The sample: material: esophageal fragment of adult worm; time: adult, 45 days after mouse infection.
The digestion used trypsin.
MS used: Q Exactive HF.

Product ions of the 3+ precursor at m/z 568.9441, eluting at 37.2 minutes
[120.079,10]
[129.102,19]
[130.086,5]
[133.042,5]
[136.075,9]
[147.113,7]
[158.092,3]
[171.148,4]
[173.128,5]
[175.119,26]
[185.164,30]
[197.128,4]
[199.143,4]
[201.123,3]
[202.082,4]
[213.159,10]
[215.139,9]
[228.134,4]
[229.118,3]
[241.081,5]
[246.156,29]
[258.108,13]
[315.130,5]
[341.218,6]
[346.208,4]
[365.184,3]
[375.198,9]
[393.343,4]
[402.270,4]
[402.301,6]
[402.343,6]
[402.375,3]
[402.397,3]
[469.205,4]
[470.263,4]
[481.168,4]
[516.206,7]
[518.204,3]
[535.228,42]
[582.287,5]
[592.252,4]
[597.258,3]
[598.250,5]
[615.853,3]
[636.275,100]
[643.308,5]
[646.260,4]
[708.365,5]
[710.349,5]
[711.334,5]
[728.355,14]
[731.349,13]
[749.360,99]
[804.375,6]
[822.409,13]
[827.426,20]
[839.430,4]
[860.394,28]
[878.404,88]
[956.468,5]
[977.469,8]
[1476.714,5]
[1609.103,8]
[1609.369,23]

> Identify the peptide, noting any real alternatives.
{"IVQEGSNVELTC(+57.02)EAR": "99%"}

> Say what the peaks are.
175.119 y1, 246.156 y2, 375.198 y3, 535.228 y4, 636.275 y5, 749.360 y6, 878.404 y7, 977.469 y8, 213.159 b2, 341.218 b3, 470.263 b4, 728.355 b7, 827.426 b8, 956.468 b9, 158.092 y1-NH3, 518.204 y4-NH3, 731.349 y6-H2O, 860.394 y7-H2O, 710.349 b7-H2O, 711.334 b7-NH3, 185.164 a2, 197.128 internal LT-H2O, 201.123 internal VE-CO, 202.082 internal SN, 215.139 internal LT, 228.134 internal VQ, 229.118 internal VE, 258.108 internal QE, 315.130 internal QEG, 133.042 immonium C(cam)

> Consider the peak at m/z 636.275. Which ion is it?
That peak, m/z 636.275, is y5: the last 5 residues (TCEAR), charge 1+.

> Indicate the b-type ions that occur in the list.
b2, b3, b4, b7, b8 and b9.